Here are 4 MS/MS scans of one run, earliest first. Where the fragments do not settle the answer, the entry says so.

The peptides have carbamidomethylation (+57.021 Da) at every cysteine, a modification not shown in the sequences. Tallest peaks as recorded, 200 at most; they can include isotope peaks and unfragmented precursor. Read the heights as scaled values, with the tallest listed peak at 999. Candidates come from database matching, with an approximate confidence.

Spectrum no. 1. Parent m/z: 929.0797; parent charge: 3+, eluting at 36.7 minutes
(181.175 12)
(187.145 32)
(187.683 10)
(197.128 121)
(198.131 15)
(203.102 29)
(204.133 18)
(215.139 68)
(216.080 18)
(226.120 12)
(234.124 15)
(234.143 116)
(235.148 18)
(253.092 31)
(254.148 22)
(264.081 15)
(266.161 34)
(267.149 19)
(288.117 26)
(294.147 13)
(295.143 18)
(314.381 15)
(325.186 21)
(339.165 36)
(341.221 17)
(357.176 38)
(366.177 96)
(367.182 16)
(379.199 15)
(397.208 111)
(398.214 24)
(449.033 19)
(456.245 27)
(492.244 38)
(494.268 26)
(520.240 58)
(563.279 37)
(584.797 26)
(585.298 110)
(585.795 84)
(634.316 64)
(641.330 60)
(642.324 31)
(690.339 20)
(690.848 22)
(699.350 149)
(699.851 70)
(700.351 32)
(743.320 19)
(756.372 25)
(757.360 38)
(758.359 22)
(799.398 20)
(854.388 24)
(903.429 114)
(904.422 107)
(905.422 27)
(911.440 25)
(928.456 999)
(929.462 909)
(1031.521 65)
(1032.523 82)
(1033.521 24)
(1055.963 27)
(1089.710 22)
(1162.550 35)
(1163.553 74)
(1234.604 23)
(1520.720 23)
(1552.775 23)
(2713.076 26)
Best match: LTEGSDAGEYYEDRGSSLGYAASNSGK isolated at M+1
Confidence: 90%
Fragment ions:
187.145 → a2
197.128 → b2-H2O
198.131 → b2-H2O isotope
204.133 → y2
215.139 → b2
492.244 → y5
563.279 → y6
634.316 → y7
854.388 → y9
1055.963 → y20²⁺

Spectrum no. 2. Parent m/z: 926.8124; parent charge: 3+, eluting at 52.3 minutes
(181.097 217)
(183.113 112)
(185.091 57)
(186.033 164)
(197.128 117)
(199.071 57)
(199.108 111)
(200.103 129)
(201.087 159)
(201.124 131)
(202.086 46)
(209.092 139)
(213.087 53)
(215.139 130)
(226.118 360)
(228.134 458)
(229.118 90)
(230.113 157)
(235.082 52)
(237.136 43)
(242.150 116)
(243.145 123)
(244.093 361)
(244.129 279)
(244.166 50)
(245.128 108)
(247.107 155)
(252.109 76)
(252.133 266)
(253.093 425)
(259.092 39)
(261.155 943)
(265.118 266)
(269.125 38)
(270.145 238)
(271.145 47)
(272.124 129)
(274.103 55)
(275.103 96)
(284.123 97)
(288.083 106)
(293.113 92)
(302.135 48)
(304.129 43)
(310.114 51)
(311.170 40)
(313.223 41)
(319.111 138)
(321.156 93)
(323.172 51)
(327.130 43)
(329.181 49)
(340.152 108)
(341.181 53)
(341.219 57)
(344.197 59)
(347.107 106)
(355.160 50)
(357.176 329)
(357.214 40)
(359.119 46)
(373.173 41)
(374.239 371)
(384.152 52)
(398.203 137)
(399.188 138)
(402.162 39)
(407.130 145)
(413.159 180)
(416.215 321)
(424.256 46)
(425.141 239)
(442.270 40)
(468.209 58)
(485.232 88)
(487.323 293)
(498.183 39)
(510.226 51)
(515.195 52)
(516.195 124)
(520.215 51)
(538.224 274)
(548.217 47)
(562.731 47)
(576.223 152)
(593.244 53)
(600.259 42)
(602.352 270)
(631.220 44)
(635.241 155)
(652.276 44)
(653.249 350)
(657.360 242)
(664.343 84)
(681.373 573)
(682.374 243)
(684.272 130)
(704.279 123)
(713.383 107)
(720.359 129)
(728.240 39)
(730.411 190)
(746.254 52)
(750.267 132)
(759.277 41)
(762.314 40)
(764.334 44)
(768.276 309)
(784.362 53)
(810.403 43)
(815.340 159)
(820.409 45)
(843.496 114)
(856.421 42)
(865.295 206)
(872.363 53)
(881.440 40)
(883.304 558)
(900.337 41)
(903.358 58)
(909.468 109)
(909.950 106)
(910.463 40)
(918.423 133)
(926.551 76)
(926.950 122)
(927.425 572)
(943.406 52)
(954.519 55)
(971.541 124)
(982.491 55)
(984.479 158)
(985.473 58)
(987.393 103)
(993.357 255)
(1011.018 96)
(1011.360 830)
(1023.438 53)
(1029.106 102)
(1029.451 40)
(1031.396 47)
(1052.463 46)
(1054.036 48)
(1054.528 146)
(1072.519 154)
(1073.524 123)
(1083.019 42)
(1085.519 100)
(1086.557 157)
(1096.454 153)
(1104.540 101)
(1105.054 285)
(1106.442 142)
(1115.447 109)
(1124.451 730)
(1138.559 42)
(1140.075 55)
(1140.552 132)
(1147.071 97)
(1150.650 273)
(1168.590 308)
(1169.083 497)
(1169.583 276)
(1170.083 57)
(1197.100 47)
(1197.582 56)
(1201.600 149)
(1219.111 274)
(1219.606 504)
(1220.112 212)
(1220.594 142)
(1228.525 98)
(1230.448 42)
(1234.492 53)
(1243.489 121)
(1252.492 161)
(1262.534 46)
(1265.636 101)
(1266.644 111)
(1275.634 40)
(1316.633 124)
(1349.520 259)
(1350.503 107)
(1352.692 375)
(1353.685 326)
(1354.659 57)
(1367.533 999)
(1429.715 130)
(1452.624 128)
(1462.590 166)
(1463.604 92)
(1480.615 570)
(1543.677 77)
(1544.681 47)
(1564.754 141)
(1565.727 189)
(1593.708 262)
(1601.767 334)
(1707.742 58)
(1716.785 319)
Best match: AGVLTGATSTTPRPDSPSVTAEPFVYR isolated at M+1
Confidence: 65%
Fragment ions:
228.134 → b3
313.223 → a4
321.156 → y2-NH3
341.219 → b4
424.256 → b5-H2O
442.270 → b5
664.343 → y5-NH3
681.373 → y5
682.374 → y5 isotope
713.383 → b15²⁺
810.403 → y6
881.440 → y7
909.468 → y16²⁺
982.491 → y8
1054.036 → y19²⁺
1054.528 → y19²⁺ isotope
1104.540 → y20²⁺
1140.075 → y21²⁺
1168.590 → y10
1219.111 → y23²⁺
1219.606 → y23²⁺ isotope
1220.112 → y23²⁺ 2nd isotope
1265.636 → y11
1266.644 → y24-H2O²⁺
1275.634 → y24²⁺
1352.692 → y12
1353.685 → y12 isotope
1564.754 → y14

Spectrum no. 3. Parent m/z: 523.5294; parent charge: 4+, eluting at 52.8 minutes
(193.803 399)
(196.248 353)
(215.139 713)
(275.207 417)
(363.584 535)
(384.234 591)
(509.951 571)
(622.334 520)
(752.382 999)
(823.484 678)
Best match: LNRLPSAALGDMVMCSVKK isolated at M+1
Confidence: 60%
Fragment ions:
275.207 → y2
384.234 → b3
752.382 → y6
823.484 → b8

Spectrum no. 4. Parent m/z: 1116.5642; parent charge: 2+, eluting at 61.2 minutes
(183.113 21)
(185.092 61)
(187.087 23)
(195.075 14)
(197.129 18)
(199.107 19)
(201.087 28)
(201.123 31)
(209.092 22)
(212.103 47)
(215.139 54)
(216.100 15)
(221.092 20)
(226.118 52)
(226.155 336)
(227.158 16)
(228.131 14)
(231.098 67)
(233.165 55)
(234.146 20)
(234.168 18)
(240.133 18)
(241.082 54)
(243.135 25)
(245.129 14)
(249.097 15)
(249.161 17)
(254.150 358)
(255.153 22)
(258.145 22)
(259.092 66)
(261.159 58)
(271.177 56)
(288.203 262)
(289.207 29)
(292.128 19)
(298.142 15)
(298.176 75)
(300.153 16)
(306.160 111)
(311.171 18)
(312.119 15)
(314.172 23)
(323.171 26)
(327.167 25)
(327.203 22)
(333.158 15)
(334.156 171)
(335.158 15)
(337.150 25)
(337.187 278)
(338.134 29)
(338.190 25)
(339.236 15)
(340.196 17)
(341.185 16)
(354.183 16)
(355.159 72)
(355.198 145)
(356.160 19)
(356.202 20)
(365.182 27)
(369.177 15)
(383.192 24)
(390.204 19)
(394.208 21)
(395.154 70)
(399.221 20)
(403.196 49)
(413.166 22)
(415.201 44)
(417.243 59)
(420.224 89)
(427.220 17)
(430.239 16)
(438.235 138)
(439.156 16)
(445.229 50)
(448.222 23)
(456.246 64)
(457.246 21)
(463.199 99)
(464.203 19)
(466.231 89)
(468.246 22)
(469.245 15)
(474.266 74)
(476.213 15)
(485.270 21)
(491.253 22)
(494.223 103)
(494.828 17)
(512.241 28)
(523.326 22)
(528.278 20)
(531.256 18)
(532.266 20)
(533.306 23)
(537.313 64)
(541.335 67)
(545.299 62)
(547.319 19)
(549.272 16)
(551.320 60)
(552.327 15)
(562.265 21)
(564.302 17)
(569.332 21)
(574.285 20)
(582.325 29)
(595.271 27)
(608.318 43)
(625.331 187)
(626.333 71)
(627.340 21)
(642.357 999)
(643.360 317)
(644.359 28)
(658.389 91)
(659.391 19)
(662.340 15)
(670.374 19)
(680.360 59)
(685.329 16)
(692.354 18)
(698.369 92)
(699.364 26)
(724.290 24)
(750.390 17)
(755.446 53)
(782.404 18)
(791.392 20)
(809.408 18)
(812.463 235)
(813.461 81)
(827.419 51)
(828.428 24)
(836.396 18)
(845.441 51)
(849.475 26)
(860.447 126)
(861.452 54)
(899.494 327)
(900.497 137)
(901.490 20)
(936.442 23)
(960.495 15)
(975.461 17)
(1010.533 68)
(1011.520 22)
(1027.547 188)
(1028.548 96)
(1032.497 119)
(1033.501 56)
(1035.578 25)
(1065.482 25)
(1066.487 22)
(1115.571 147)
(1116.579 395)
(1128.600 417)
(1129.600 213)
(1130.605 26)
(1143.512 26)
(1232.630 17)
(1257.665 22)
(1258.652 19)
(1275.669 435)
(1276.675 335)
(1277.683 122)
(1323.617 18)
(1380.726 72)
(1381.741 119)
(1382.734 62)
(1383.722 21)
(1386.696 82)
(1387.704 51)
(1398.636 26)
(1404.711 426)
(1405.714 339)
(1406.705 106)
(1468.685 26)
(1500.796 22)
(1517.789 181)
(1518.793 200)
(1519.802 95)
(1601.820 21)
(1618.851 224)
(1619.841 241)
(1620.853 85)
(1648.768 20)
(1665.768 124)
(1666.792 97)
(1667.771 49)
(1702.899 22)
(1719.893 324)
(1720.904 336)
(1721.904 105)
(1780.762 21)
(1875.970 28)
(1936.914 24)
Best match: EEPGVTTLEFTQSGIPAGELR isolated at M+1
Confidence: 99%
Fragment ions:
183.113 → int. VT-H2O
197.129 → int. TL-H2O
201.123 → int. VT
215.139 → int. TL
216.100 → int. QS
226.118 → int. PAG
231.098 → a2
240.133 → int. GVT-H2O
241.082 → b2-H2O
243.135 → int. LE
254.150 → int. PGV
255.153 → int. PGV isotope
258.145 → int. GVT
259.092 → b2
271.177 → y2-NH3
288.203 → y2
289.207 → y2 isotope
300.153 → int. GEL
338.134 → b3-H2O
355.159 → int. PAGE
355.198 → int. PGVT
356.160 → int. PAGE isotope
356.202 → int. PGVT isotope
383.192 → int. EPGV
390.204 → int. LEF
395.154 → b4-H2O
413.166 → b4
417.243 → y3
445.229 → int. TTLE
456.246 → int. PGVTT
457.246 → int. PGVTT isotope
468.246 → int. PAGEL
474.266 → y4
491.253 → int. TLEF
494.223 → b5-H2O
512.241 → b5
528.278 → y5-NH3
545.299 → y5
569.332 → int. PGVTTL
595.271 → b6-H2O
625.331 → y6-NH3
626.333 → y6-NH3 isotope
627.340 → y6-NH3 2nd isotope
642.357 → y6
643.360 → y6 isotope
644.359 → y6 2nd isotope
750.390 → y14-H2O²⁺
755.446 → y7
809.408 → b8-H2O
812.463 → y8
813.461 → y8 isotope
827.419 → b8
828.428 → b8 isotope
860.447 → y16²⁺
899.494 → y9
900.497 → y9 isotope
1010.533 → y10-NH3
1027.547 → y10
1028.548 → y10 isotope
1128.600 → y11
1129.600 → y11 isotope
1130.605 → y11 2nd isotope
1257.665 → y12-H2O
1258.652 → y12-NH3
1275.669 → y12
1276.675 → y12 isotope
1277.683 → y12 2nd isotope
1386.696 → y13-H2O
1387.704 → y13-H2O isotope
1404.711 → y13
1405.714 → y13 isotope
1406.705 → y13 2nd isotope
1517.789 → y14
1518.793 → y14 isotope
1519.802 → y14 2nd isotope
1601.820 → y15-NH3
1618.851 → y15
1619.841 → y15 isotope
1620.853 → y15 2nd isotope
1719.893 → y16
1720.904 → y16 isotope
1721.904 → y16 2nd isotope
1875.970 → y18

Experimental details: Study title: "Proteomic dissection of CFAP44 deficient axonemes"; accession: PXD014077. The specimen is from Leishmania mexicana MHOM/GT/2001/U1103. Sample conditions: strain: MHOM/GT/2001/U1103 Cas9 T7; material: flagellar skeletons (axonemes) of promastigotes; genotype: parental (Cas9 T7); extract: detergent- and salt-insoluble flagellar skeleton fraction. Digestion protease: trypsin. The instrument was Q Exactive, and the fragmentation method was HCD.